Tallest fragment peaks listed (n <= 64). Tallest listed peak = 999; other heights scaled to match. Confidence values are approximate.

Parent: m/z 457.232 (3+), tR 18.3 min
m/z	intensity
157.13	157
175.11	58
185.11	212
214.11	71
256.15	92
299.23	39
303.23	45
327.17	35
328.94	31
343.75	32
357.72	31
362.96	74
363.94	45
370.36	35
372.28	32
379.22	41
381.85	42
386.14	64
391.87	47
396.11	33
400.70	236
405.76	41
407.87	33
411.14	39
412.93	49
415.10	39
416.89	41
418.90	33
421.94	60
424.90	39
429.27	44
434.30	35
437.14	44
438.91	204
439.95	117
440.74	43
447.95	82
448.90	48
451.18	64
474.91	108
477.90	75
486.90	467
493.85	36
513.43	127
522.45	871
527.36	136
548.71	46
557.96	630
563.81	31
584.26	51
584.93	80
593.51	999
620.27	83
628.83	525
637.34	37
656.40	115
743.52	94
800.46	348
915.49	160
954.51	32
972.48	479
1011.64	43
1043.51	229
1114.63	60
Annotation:
- 175.11: y_1
- 303.23: y_2
- 527.36: y_4
- 656.40: y_5
- 743.52: y_6
- 800.46: y_7
- 400.70: y_7(2+)
- 915.49: y_8
- 972.48: y_9
- 486.90: y_9(2+)
- 1043.51: y_10
- 522.45: y_10(2+)
- 1114.63: y_11
- 557.96: y_11(2+)
- 593.51: y_12(2+)
- 628.83: y_13(2+)
- 185.11: b_2
- 256.15: b_3
- 327.17: b_4
- 357.72: b_9(2+)
- 954.51: y_9-18
- 513.43: y_10-18(2+)
- 157.13: a_2 or y_1-18
- 620.27: y_13-17(2+) or y_13-18(2+)
Hits: {"LAAAAGDGSESHKR": "99%"}
Molecular formula: C55H92N20O21
Monoisotopic mass: 1368.6746 Da
Bond coverage: 12 of 13
Observed mass: 1368.674 Da

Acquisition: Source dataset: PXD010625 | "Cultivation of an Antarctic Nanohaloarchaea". Sample details: run type: fraction series; organism: Candidatus Nanohaloarchaeum antarcticus with Halorubrum lacusprofundi (enrichment co-culture); material: cells (whole cell protein extract); extract: SDS-PAGE gel slice, in-gel trypsin digest; fraction: gel slice 52-95 kDa. The protein sample was treated with trypsin for digestion. Run on Orbitrap Fusion Lumos. Fragments were measured at unit resolution, so match them within 0.5 m/z.